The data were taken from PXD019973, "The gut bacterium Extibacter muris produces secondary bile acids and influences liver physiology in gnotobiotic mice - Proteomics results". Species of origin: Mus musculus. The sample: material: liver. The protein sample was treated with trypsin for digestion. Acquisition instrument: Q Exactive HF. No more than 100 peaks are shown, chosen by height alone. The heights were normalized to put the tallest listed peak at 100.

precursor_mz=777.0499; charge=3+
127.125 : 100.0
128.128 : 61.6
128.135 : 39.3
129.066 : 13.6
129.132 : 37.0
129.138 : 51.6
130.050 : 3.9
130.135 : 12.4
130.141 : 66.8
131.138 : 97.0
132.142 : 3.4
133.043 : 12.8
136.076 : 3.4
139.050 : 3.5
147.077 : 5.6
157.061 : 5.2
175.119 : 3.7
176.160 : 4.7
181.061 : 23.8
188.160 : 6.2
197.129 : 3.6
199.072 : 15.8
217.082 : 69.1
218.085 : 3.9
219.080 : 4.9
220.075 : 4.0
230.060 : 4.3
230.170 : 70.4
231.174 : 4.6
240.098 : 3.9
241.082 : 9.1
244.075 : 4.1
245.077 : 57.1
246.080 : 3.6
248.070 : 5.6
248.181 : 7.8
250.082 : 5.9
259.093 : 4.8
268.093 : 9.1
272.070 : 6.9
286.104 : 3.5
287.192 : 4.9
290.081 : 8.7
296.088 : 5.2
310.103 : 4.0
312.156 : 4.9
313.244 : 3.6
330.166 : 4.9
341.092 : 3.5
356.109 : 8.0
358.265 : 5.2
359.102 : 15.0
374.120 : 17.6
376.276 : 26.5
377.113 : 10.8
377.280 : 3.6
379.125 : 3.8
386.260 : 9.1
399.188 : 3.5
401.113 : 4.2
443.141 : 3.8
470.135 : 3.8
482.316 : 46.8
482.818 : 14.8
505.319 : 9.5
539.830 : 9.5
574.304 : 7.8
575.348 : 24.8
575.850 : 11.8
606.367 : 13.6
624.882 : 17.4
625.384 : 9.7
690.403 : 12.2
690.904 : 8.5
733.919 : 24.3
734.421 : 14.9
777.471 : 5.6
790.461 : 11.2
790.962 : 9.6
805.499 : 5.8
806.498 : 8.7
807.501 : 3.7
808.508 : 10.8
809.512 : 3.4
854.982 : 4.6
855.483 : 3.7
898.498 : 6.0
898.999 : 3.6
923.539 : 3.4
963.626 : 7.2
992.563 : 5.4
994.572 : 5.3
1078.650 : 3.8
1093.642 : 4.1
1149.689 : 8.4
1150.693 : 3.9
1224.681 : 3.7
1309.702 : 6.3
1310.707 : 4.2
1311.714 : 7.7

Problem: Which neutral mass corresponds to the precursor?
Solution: From (m/z − 1.00728) × 3 we get 2328.128 Da.

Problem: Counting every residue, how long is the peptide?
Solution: Peptide length = 16 residues.

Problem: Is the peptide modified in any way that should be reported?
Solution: Yes, carbamidomethylation on C4, a TMT 6/10/11-plex tag on K13 and a TMT 6/10/11-plex tag on K16.

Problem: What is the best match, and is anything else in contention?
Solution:
1. DEEC[+57.0215]SELSMVADK[+229.1629]TEK[+229.1629], 0.99

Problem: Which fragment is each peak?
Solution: y1 = 376.276, y2 = 505.319, y3 = 606.367, y4 = 963.626, y4²⁺ = 482.316, y5 = 1078.650, y5²⁺ = 539.830, y6 = 1149.689, y6²⁺ = 575.348, y7²⁺ = 624.882, y8²⁺ = 690.403, y9²⁺ = 733.919, y10²⁺ = 790.461, y11²⁺ = 854.982, y12²⁺ = 898.498, b2 = 245.077, b3 = 374.120, y1-H2O = 358.265, b3-H2O = 356.109, a2 = 217.082, SM internal = 219.080, C[+57.0215]S-CO internal = 220.075, C[+57.0215]S-H2O internal = 230.060, EE-H2O internal = 241.082, C[+57.0215]S internal = 248.070, EE internal = 259.093, EC[+57.0215]-H2O internal = 272.070, EC[+57.0215] internal = 290.081, SEL-H2O internal = 312.156, SEL internal = 330.166, EC[+57.0215]S-H2O internal = 359.102, EC[+57.0215]S internal = 377.113, imm. C(cam) = 133.043, intact tag = 230.170, reporter = 127.125, reporter = 128.128, reporter = 128.135, reporter = 129.132, reporter = 129.138, reporter = 130.135, reporter = 130.141, reporter = 131.138, reporter isotope = 132.142, a2 isotope = 218.085, intact tag isotope = 231.174, b2 isotope = 246.080, y1 isotope = 377.280, y4²⁺ isotope = 482.818, y6²⁺ isotope = 575.850, y7²⁺ isotope = 625.384, y8²⁺ isotope = 690.904, y9²⁺ isotope = 734.421, y10²⁺ isotope = 790.962, y11²⁺ isotope = 855.483, y12²⁺ isotope = 898.999, y6 isotope = 1150.693

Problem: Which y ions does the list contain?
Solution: y1, y2, y3, y4, y5, y6, y7, y8, y9, y10, y11 and y12.

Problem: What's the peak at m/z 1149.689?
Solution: m/z 1149.689 is due to y6, that is, the last 6 residues (ADKTEK), charge 1+.